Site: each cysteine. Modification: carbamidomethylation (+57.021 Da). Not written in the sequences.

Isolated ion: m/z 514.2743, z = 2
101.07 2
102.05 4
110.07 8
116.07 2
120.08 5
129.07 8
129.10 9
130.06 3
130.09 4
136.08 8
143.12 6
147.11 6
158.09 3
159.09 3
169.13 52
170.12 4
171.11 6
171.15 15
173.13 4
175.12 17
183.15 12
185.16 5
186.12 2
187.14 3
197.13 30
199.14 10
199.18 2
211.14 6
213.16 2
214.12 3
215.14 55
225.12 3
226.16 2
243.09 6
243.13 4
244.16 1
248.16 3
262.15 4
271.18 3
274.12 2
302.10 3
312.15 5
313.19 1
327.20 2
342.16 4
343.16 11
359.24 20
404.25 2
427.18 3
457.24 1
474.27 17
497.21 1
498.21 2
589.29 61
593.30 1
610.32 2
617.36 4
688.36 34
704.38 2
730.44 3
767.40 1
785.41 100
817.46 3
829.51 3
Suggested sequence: EIPVDDALR
Est. probability: 0.99
PTMs: none; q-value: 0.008; Measured neutral mass: 1026.534 Da; Order not fixed by the main ion series: E1-I2, A7-L8
Peaks accounted for:
m/z 102.05: a1+
m/z 158.09: y1-NH3+
m/z 169.13: int. PV-CO
m/z 175.12: y1+
m/z 183.15: int. IP-CO
m/z 197.13: int. PV
m/z 211.14: int. IP
m/z 215.14: a2+
m/z 225.12: b2-H2O+
m/z 243.13: b2+
m/z 302.10: int. DDA
m/z 312.15: int. PVD
m/z 359.24: y3+
m/z 457.24: y4-NH3+
m/z 474.27: y4+
m/z 589.29: y5+
m/z 688.36: y6+
m/z 767.40: y7-H2O+
m/z 785.41: y7+

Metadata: Protease used: trypsin. Acquisition was done on Q Exactive. Fragment m/z values are singly charged equivalents where a charge could be assigned, and as recorded otherwise.